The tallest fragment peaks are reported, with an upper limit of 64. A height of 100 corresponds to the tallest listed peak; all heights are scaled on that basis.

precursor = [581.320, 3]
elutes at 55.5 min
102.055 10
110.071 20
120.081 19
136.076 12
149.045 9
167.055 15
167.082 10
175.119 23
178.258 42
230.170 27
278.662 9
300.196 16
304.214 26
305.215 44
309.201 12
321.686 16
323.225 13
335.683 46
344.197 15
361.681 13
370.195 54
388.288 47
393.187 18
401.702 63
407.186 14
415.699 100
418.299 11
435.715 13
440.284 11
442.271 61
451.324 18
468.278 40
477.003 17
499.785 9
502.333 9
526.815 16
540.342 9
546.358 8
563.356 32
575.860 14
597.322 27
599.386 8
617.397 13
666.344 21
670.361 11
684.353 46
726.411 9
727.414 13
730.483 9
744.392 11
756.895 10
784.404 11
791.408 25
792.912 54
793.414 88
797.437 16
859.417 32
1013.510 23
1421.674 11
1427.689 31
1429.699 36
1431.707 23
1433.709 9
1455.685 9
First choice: (+304.21)-YFEDFEK(+304.21)R (98%)
Mods: a TMTpro tag on the N-terminus and a TMTpro tag on K7; Intensity explained: 20%; Cleavages seen: 5 of 7; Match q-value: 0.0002; Source protein: DNA polymerase beta (Polb, Q8K409); Taxon: Mus musculus; Order taken from the database: F2-E3, F5-E6
Peak assignments:
102.055 10 "immonium E"
110.071 20 "?"
120.081 19 "immonium F"
136.076 12 "immonium Y"
149.045 9 "?"
167.055 15 "?"
167.082 10 "?"
175.119 23 "y1"
178.258 42 "?"
230.170 27 "?"
278.662 9 "?"
300.196 16 "?"
304.214 26 "y2^2"
305.215 44 "intact tag"
309.201 12 "?"
321.686 16 "?"
323.225 13 "?"
335.683 46 "?"
344.197 15 "?"
361.681 13 "?"
370.195 54 "?"
388.288 47 "?"
393.187 18 "?"
401.702 63 "?"
407.186 14 "?"
415.699 100 "?"
418.299 11 "?"
435.715 13 "?"
440.284 11 "a1"
442.271 61 "y4^2"
451.324 18 "?"
468.278 40 "b1"
477.003 17 "?"
499.785 9 "y5^2"
502.333 9 "?"
526.815 16 "?"
540.342 9 "?"
546.358 8 "?"
563.356 32 "?"
575.860 14 "?"
597.322 27 "?"
599.386 8 "?"
617.397 13 "?"
666.344 21 "?"
670.361 11 "?"
684.353 46 "?"
726.411 9 "?"
727.414 13 "?"
730.483 9 "?"
744.392 11 "b3"
756.895 10 "?"
784.404 11 "?"
791.408 25 "?"
792.912 54 "?"
793.414 88 "?"
797.437 16 "?"
859.417 32 "b4"
1013.510 23 "?"
1421.674 11 "?"
1427.689 31 "?"
1429.699 36 "?"
1431.707 23 "?"
1433.709 9 "?"
1455.685 9 "?"

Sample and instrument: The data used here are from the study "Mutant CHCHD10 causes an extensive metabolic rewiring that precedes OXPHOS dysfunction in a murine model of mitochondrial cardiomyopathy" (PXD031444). The sample was sourced from Mus musculus. The study asks how mutant CHCHD10 drives metabolic rewiring and the mitochondrial integrated stress response in the heart before bioenergetic failure. Heart tissue from CHCHD10 knock-in mutant mice and wild-type controls was profiled by proteomics. Sample conditions: material: heart. The digest was prepared with trypsin. MS/MS on Orbitrap Fusion Lumos, fragmentation by HCD.